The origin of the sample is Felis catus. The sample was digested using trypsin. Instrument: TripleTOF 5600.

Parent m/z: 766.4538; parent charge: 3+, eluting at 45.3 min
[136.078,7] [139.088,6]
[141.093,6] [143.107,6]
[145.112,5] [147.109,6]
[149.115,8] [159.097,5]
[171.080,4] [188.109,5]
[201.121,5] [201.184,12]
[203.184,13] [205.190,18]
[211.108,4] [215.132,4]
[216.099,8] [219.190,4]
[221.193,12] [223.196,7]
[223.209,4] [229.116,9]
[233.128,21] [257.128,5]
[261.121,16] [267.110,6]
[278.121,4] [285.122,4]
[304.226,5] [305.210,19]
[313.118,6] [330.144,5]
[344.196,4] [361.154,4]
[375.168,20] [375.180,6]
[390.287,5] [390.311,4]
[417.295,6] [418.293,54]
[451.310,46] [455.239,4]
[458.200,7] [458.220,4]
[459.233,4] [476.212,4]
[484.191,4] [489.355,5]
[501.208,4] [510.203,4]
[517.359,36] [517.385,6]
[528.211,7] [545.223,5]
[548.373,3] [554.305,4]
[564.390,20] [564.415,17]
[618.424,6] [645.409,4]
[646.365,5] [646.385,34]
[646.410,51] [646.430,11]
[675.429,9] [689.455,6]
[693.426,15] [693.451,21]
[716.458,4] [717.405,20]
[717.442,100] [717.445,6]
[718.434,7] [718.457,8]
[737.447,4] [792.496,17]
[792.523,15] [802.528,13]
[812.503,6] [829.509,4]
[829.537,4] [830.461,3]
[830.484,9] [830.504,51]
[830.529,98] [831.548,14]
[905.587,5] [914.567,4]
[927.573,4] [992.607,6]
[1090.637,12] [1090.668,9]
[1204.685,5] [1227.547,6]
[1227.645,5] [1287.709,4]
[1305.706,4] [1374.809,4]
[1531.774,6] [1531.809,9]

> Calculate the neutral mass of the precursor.
The m/z less the proton mass (1.00728), all multiplied by 3, is 2296.340 Da.

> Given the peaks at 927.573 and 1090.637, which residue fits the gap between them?
The separation is 163.064, consistent with tyrosine (Y) at residue mass 163.063.

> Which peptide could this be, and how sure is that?
(itraq8)-LVEALPYNTSLVELK(itraq8)
P(correct): 99%
Lower-ranked matches: none

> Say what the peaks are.
immonium Y	136.078
tag ion	305.210
b1	418.293
y1	451.310
int PYNT	476.212
b2	517.359
y2	564.390
a3	618.424
b3	646.410
y3-H2O	675.429
y3	693.451
b4	717.445
y4	792.523
a5	802.528
b5-H2O	812.503
b5	830.529
y5	905.587
b6	927.573
y6	992.607
b7	1090.637
b8	1204.685
b9-H2O	1287.709
b9	1305.706